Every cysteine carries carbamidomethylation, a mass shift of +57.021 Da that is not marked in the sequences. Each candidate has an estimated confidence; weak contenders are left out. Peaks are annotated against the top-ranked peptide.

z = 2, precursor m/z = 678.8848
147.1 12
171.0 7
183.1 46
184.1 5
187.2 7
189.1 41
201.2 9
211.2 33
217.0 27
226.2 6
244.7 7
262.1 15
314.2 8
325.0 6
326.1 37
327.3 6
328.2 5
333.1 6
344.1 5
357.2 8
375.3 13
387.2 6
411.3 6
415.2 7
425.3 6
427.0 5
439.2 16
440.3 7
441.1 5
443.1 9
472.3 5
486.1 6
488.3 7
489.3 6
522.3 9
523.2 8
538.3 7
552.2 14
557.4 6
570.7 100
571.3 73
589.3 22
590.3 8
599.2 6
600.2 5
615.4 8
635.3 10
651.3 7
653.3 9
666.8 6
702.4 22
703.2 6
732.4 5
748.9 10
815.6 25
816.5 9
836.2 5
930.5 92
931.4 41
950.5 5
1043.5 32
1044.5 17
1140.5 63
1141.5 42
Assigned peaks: 147.1: y(1) +K; 262.1: y(2) +D; 375.3: y(3) +L; 488.3: y(4) +L; 589.3: y(5) +T; 702.4: y(6) +I; 815.6: y(7) +L; 930.5: y(8) +D; 1043.5: y(9) +I; 522.3: y(9)²⁺; 1140.5: y(10) +P; 570.7: y(10)²⁺; 635.3: y(11)²⁺ +E; 217.0: b(2) +SE; 314.2: b(3) +P; 427.0: b(4) +I; 357.2: y(3)-H2O; 189.1: a(2); 590.3: y(5) M+1; 703.2: y(6) M+1; 816.5: y(7) M+1; 931.4: y(8) M+1; 1044.5: y(9) M+1; 1141.5: y(10) M+1
Sequence: SEPIDLITLLDK
Confidence: 0.99
Mods: none
Chemical formula: C61H105N13O21
Calculated monoisotopic mass: 1355.7548 Da
Bond coverage: 11 of 11
Taxon: Filifactor alocis

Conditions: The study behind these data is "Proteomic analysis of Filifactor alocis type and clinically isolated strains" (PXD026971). The material is from Filifactor alocis. Recorded for this sample: material: cells; medium: fastidious anaerobe agar; time: 3 days; extract: tryptic digest (PreOmics iST). The digestion used trypsin. Precursors were fragmented using HCD; instrument: Orbitrap Fusion. MS2 resolution: low (0.5 m/z tolerance).